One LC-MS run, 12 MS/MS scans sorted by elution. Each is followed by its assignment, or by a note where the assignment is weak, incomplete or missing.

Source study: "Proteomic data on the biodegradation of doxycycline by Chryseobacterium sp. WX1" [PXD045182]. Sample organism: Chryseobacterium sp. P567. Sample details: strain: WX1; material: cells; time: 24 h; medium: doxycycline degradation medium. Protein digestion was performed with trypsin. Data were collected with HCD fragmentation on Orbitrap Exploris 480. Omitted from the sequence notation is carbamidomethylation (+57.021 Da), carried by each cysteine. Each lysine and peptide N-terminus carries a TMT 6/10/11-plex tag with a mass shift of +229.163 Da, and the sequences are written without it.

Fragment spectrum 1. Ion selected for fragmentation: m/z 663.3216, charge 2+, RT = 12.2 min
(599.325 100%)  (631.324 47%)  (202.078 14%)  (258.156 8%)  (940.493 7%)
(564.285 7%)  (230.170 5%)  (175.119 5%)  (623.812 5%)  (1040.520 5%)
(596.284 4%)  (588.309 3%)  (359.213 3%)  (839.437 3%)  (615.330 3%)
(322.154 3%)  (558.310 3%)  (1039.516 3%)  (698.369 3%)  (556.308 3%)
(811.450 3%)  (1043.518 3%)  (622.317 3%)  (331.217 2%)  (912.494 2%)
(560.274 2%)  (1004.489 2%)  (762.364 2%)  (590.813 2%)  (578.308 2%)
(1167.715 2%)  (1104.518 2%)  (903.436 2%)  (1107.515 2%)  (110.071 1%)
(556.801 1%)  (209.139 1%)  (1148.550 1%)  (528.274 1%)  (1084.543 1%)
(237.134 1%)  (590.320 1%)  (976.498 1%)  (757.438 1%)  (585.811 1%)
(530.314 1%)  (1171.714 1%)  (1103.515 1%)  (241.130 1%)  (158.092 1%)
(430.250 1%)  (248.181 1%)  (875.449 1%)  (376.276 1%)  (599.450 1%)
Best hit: EAQGM[+15.9949]LEM[+15.9949]R
Estimated confidence: fairly confident, 90%
Modifications: oxidation on M5 and oxidation on M8
Intensity explained: 38%
Cleavages seen: 8 of 8
Order not shown by the fragments: none
Marked peaks:
158.092  y1-17
175.119  y1
230.170  cleaved tag
258.156  y2-64
322.154  y2
331.217  a1
359.213  b1
430.250  b2
530.314  a3
558.310  b3
564.285  y4
615.330  b4
631.324  precursor-64(2+)
698.369  b5-64
762.364  b5
811.450  b6-64
875.449  b6
903.436  y8-64
940.493  b7-64
976.498  a7
1004.489  b7

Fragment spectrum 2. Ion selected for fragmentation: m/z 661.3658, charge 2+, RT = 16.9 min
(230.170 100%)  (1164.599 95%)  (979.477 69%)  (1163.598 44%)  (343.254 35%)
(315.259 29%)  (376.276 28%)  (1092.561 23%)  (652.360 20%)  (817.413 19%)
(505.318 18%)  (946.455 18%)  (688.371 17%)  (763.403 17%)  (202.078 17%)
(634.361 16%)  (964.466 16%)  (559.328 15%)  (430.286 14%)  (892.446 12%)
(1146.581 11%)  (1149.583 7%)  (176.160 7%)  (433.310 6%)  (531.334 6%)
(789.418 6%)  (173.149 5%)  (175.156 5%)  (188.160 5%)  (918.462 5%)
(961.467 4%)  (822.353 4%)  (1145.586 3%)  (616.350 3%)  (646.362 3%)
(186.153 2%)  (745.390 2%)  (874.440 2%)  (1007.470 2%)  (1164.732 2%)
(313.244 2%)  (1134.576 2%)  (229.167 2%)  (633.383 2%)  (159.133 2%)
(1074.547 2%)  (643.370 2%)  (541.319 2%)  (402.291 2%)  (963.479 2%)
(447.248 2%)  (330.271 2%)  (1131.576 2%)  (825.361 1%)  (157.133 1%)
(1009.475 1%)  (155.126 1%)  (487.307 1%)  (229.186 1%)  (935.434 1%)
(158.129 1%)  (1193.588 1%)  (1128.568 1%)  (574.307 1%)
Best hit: ISEEEEK
Estimated confidence: confident, 99%
Modifications: only the fixed ones
Intensity explained: 61%
Cleavages seen: 6 of 6
Order not shown by the fragments: none
Marked peaks:
230.170  cleaved tag
315.259  a1
343.254  b1
376.276  y1
402.291  a2
430.286  b2
487.307  y2-18
505.318  y2
531.334  a3
541.319  b3-18
559.328  b3
616.350  y3-18
634.361  y3
652.360  precursor-18(2+)
688.371  b4
745.390  y4-18
763.403  y4
789.418  a5
817.413  b5
874.440  y5-18
892.446  y5
918.462  a6
946.455  b6
961.467  y6-18
979.477  y6

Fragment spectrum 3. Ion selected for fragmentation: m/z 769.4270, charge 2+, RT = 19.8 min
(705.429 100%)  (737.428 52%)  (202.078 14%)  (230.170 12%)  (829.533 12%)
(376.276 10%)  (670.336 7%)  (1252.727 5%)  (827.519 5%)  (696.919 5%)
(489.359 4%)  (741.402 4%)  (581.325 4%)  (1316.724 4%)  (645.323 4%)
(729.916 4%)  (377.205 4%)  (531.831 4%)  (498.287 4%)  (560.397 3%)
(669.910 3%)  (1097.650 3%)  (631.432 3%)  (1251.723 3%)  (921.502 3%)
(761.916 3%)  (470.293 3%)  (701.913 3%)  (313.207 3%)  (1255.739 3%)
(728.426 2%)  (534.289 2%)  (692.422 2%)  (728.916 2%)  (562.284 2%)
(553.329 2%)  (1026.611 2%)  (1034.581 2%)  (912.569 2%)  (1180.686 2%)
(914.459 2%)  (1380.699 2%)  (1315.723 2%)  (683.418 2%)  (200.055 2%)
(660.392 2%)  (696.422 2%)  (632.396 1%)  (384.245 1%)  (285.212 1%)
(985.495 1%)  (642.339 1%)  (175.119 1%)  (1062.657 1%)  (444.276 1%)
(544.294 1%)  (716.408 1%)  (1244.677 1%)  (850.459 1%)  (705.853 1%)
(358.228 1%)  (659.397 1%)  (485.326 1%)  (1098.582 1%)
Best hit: M[+15.9949]ANM[+15.9949]PTAAIK
Estimated confidence: fairly confident, 90%
Modifications: oxidation on M1 and oxidation on M4
Intensity explained: 38%
Cleavages seen: 7 of 9
Order not shown by the fragments: A2-N3, P5-T6
Marked peaks:
230.170  cleaved tag
358.228  y5-17(2+)
376.276  y1
377.205  b1
384.245  b2-64
489.359  y2
498.287  b3-64
534.289  a3
560.397  y3
562.284  b3
581.325  y9(2+)
631.432  y4
645.323  b4-64
737.428  precursor-64(2+)
829.533  y6
912.569  y7-64
914.459  b7-64
985.495  b8-64
1026.611  y8-64
1097.650  y9-64
1098.582  b9-64

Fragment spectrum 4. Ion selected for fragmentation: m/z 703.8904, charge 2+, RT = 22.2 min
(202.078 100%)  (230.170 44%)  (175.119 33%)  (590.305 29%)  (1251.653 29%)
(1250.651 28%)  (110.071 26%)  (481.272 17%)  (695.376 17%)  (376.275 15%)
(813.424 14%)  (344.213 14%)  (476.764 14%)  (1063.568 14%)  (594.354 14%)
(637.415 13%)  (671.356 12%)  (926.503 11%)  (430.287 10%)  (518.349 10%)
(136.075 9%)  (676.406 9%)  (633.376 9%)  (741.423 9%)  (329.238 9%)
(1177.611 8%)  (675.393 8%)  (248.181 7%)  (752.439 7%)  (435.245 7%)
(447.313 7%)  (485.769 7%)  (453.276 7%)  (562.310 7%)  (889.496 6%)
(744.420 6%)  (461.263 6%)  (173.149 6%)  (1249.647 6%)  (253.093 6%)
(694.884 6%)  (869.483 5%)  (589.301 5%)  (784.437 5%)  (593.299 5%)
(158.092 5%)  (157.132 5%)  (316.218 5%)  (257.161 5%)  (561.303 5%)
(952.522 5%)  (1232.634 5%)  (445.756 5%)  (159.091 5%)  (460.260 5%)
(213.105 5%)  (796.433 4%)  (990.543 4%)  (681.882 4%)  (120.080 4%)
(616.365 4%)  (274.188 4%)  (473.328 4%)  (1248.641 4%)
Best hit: NHIFQTYVR
Estimated confidence: confident, 99%
Modifications: only the fixed ones
Intensity explained: 41%
Cleavages seen: 8 of 8
Order not shown by the fragments: none
Marked peaks:
110.071  imm(H)
120.080  imm(F)
136.075  imm(Y)
158.092  y1-17
175.119  y1
230.170  cleaved tag
257.161  y2-17
274.188  y2
316.218  a1
344.213  b1
435.245  b5(2+)
453.276  a2
476.764  b6-18(2+)
481.272  b2
485.769  b6(2+)
594.354  b3
694.884  precursor-18(2+)
695.376  precursor-17(2+)
741.423  b4
813.424  y6
869.483  b5
926.503  y7
952.522  b6-18
1063.568  y8

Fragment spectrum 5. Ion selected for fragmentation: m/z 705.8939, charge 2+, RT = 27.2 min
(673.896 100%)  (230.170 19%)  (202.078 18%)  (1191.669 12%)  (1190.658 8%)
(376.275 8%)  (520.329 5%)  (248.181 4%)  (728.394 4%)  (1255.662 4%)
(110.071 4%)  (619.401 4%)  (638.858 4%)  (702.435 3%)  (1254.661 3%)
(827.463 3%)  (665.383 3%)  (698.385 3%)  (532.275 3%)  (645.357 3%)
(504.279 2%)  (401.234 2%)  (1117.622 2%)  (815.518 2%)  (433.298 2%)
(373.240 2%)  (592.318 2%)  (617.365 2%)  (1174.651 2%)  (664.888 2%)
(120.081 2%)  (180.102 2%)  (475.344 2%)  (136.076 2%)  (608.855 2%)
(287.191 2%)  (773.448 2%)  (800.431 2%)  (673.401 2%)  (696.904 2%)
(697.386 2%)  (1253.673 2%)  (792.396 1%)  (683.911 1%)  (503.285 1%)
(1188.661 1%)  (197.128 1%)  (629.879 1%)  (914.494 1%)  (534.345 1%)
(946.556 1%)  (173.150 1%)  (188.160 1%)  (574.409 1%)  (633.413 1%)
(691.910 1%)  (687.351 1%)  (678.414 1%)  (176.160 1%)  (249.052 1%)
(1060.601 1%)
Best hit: GNMLM[+15.9949]VSGK
Estimated confidence: fairly confident, 90%
Modifications: oxidation on M5
Intensity explained: 62%
Cleavages seen: 8 of 8
Order not shown by the fragments: none
Marked peaks:
230.170  cleaved tag
287.191  b1
373.240  a2
376.275  y1
401.234  b2
433.298  y2
504.279  a3
520.329  y3
532.275  b3
617.365  a4
619.401  y4
645.357  b4
673.896  precursor-64(2+)
697.386  precursor-17(2+)
702.435  y5-64
728.394  b5-64
792.396  b5
815.518  y6-64
827.463  b6-64
914.494  b7-64
946.556  y7-64
1060.601  y8-64

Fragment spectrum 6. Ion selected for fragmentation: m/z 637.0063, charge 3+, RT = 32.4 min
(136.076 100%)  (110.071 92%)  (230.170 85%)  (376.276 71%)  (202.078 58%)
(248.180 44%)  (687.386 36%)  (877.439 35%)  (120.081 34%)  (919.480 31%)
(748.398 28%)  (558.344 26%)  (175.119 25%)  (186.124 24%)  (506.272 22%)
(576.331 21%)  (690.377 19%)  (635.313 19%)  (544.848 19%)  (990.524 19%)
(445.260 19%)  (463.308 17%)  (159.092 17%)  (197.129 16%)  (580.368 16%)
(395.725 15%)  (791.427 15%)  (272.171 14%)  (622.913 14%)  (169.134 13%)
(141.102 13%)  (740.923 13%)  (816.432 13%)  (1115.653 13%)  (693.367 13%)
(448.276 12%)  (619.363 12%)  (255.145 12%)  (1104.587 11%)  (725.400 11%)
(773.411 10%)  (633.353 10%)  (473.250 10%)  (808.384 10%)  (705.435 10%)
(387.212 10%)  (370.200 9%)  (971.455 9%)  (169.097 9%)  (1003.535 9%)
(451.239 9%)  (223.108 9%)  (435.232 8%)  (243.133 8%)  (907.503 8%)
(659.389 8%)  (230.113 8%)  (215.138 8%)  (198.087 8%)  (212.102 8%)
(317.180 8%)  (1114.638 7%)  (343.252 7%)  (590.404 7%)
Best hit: FAQGGTQIELEAYPR
Estimated confidence: confident, 99%
Modifications: only the fixed ones
Intensity explained: 40%
Cleavages seen: 13 of 14
Order not shown by the fragments: F1-A2
Marked peaks:
120.081  imm(F)
136.076  imm(Y)
175.119  y1
230.170  cleaved tag
255.145  y2-17
272.171  y2
435.232  y3
448.276  b2
506.272  y4
576.331  b3
633.353  b4
635.313  y5
690.377  b5
748.398  y6
773.411  b6-18
791.427  b6
877.439  y7
919.480  b7
990.524  y8

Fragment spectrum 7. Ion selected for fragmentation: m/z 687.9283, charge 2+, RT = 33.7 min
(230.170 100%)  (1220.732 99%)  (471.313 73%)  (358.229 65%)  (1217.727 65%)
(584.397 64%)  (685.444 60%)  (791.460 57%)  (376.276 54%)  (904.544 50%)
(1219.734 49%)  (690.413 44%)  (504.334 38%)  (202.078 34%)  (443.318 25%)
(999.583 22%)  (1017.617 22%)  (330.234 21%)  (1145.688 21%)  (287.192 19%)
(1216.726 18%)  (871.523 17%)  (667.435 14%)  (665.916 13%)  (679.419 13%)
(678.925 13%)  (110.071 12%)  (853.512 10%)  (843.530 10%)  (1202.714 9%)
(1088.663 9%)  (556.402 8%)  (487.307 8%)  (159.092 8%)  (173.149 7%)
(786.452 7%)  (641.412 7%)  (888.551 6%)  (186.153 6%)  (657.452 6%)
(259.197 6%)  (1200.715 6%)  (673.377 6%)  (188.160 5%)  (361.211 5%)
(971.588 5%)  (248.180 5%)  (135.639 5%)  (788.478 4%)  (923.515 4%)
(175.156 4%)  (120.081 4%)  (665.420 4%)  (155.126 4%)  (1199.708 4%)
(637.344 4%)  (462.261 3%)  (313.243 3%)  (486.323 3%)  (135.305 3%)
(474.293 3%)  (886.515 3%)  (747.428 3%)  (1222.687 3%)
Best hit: MLLGNLQK
Estimated confidence: leaning, 75%
Marked peaks:
230.170  cleaved tag
361.211  b1
376.276  y1
474.293  b2
486.323  y2-18
487.307  y2-17
504.334  y2
678.925  precursor-18(2+)
679.419  precursor-17(2+)
788.478  y5
843.530  a6
853.512  b6-18
871.523  b6
971.588  a7
999.583  b7

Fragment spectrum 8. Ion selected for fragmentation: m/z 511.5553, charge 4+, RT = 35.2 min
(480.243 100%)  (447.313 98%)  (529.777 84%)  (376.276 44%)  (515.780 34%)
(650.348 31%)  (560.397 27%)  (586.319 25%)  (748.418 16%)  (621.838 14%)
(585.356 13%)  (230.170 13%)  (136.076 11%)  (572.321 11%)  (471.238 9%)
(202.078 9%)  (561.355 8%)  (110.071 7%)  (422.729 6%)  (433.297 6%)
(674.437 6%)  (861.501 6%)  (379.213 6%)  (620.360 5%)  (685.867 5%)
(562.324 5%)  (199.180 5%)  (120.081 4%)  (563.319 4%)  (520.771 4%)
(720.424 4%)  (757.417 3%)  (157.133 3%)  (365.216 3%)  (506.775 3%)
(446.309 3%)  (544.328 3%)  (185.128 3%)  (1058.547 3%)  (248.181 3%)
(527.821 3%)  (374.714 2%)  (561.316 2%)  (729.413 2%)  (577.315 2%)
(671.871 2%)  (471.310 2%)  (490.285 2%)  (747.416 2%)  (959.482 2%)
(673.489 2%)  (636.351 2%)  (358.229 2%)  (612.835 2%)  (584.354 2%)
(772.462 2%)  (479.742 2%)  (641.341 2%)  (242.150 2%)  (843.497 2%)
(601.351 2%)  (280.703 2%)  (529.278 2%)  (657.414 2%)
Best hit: YLGGHSDVIAGALIAK
Estimated confidence: confident, 99%
Modifications: only the fixed ones
Intensity explained: 74%
Cleavages seen: 12 of 15
Order not shown by the fragments: Y1-G4
Marked peaks:
110.071  imm(H)
136.076  imm(Y)
157.133  internal IA-28
185.128  internal IA
230.170  cleaved tag
242.150  internal IAG
280.703  y3(2+)
376.276  y1
379.213  b5(2+)
422.729  b6(2+)
447.313  y2
471.238  b7-18(2+)
480.243  b7(2+)
520.771  b8-18(2+)
529.777  b8(2+)
560.397  y3
577.315  b9-18(2+)
586.319  b9(2+)
612.835  b10-18(2+)
620.360  b4
621.838  b10(2+)
641.341  b11-18(2+)
650.348  b11(2+)
685.867  b12(2+)
757.417  b5
959.482  b7
1058.547  b8

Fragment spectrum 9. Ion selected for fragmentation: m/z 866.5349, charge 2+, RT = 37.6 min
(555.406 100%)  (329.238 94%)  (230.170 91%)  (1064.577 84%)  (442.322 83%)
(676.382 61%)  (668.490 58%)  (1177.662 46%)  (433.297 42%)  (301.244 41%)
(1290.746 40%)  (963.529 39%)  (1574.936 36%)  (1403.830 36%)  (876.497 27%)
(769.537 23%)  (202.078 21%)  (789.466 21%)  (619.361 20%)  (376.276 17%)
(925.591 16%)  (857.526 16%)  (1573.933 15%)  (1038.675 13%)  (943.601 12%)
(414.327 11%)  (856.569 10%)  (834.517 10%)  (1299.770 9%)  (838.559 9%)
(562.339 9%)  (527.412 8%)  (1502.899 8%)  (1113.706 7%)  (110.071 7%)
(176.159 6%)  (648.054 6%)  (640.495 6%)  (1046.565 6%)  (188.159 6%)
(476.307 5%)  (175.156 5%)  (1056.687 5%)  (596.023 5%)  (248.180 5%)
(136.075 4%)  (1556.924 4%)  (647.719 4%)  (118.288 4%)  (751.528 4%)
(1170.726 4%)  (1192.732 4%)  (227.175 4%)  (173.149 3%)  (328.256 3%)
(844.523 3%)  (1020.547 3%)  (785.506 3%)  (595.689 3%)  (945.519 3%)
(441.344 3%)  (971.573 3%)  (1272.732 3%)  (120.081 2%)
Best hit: VILITSSIGGEGK
Estimated confidence: confident, 99%
Modifications: only the fixed ones
Intensity explained: 86%
Cleavages seen: 12 of 12
Order not shown by the fragments: none
Marked peaks:
227.175  internal IL
230.170  cleaved tag
301.244  a1
329.238  b1
376.276  y1
414.327  a2
433.297  y2
442.322  b2
527.412  a3
555.406  b3
562.339  y3
619.361  y4
640.495  a4
668.490  b4
676.382  y5
751.528  b5-18
769.537  b5
789.466  y6
838.559  b6-18
856.569  b6
857.526  precursor-18(2+)
876.497  y7
925.591  b7-18
943.601  b7
945.519  y8-18
963.529  y8
1038.675  b8-18
1046.565  y9-18
1056.687  b8
1064.577  y9
1113.706  b9
1170.726  b10
1177.662  y10
1272.732  y11-18
1290.746  y11
1299.770  b11
1403.830  y12

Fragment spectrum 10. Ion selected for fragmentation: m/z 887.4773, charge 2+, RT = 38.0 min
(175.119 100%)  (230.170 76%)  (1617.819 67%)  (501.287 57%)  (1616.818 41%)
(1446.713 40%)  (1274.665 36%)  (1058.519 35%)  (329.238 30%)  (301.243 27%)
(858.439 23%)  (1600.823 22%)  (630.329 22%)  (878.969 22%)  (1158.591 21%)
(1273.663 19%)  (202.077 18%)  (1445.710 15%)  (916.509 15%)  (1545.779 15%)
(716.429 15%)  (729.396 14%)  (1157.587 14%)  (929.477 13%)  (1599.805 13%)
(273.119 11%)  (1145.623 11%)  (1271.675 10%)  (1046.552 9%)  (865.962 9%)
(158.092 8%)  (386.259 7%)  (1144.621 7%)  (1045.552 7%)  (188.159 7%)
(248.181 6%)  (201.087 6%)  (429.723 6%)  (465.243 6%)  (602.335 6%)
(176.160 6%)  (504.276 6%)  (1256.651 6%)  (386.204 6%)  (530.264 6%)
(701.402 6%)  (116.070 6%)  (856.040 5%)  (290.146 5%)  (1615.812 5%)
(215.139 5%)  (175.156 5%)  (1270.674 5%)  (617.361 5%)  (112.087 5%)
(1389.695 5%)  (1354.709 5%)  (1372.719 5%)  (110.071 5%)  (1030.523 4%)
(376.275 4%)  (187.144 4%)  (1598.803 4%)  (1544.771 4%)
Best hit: VGDEVEAEVLTLDR
Estimated confidence: confident, 99%
Modifications: only the fixed ones
Intensity explained: 60%
Cleavages seen: 12 of 13
Order not shown by the fragments: T11-L12
Marked peaks:
112.087  imm(R-17)
158.092  y1-17
175.119  y1
187.144  internal LT-28
201.087  internal EA
215.139  internal LT
230.170  cleaved tag
273.119  y2-17
290.146  y2
301.243  a1
329.238  b1
386.204  y3-17
386.259  b2
501.287  b3
504.276  y4
602.335  a4
617.361  y5
630.329  b4
701.402  a5
716.429  y6
729.396  b5
858.439  b6
878.969  precursor-17(2+)
916.509  y8
929.477  b7
1030.523  a8
1045.552  y9
1058.519  b8
1144.621  y10
1157.587  b9
1270.674  b10
1273.663  y11
1445.710  y13

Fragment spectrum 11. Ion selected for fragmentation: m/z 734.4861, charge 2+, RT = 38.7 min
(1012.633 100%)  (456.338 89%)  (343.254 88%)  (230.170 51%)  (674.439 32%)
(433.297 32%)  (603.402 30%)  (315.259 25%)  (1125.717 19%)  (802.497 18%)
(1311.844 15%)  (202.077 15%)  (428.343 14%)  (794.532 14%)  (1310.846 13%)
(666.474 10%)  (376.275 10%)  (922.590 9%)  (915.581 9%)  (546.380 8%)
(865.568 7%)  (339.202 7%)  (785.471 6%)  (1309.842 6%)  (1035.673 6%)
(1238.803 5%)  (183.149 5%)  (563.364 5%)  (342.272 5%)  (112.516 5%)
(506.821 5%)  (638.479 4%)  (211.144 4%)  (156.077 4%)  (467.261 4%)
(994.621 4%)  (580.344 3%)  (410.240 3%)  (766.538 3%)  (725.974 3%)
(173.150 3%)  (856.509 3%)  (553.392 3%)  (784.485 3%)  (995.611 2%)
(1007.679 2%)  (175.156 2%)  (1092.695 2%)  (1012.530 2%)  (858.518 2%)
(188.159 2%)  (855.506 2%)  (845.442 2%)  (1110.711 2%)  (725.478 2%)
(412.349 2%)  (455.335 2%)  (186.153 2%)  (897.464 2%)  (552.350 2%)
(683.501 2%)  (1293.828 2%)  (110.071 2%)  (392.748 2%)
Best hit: LLPLQAGIGK
Estimated confidence: confident, 99%
Modifications: only the fixed ones
Intensity explained: 85%
Cleavages seen: 9 of 9
Order not shown by the fragments: none
Marked peaks:
183.149  internal LP-28
211.144  internal LP
230.170  cleaved tag
315.259  a1
339.202  internal PLQ
343.254  b1
376.275  y1
410.240  internal PLQA
428.343  a2
433.297  y2
456.338  b2
467.261  internal PLQAG
506.821  y8(2+)
546.380  y3
553.392  b3
563.364  y9(2+)
580.344  internal PLQAGI
603.402  y4
638.479  a4
666.474  b4
674.439  y5
725.478  precursor-18(2+)
725.974  precursor-17(2+)
766.538  a5
785.471  y6-17
794.532  b5
802.497  y6
865.568  b6
915.581  y7
922.590  b7
995.611  y8-17
1007.679  a8
1012.633  y8
1035.673  b8
1092.695  b9
1125.717  y9

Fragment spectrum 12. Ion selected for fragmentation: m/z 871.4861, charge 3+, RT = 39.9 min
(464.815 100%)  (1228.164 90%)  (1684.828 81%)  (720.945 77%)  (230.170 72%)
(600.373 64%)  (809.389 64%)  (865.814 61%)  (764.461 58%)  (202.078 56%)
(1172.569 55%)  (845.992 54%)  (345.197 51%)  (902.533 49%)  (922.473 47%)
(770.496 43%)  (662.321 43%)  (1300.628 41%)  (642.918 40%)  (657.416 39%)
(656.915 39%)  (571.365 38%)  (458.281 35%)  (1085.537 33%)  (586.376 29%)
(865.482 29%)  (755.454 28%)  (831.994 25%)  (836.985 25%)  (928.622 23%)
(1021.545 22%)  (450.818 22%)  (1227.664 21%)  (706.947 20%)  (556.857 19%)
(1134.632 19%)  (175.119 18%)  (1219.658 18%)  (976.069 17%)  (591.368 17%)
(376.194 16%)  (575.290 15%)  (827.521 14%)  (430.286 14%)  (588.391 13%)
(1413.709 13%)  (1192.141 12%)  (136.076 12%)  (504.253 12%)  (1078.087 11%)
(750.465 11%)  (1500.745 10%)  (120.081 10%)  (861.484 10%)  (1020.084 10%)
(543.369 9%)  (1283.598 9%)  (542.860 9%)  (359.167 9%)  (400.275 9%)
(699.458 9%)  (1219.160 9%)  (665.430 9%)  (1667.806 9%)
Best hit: DLLKPSSIQSYLFSAQGGSR
Estimated confidence: confident, 99%
Modifications: only the fixed ones
Intensity explained: 75%
Cleavages seen: 16 of 19
Order not shown by the fragments: P5-S6, G17-S19
Marked peaks:
120.081  imm(F)
136.076  imm(Y)
175.119  y1
230.170  cleaved tag
345.197  b1
359.167  y4-17
376.194  y4
430.286  a2
458.281  b2
464.815  b4(2+)
504.253  y5
543.369  a3
556.857  b6(2+)
571.365  b3
575.290  y6
591.368  b7-18(2+)
600.373  b7(2+)
656.915  b8(2+)
657.416  b8(2+)+i
662.321  y7
720.945  b9(2+)
755.454  b10-18(2+)
764.461  b10(2+)
809.389  y8
836.985  b11-18(2+)
845.992  b11(2+)
865.482  precursor-18(3+)
865.814  precursor-17(3+)
902.533  b12(2+)
922.473  y9
928.622  b4
976.069  b13(2+)
1021.545  y17(2+)
1078.087  y18(2+)
1085.537  y10
1134.632  y19(2+)
1172.569  y11
1283.598  y12-17
1300.628  y12
1413.709  y13
1500.745  y14
1667.806  y16-17
1684.828  y16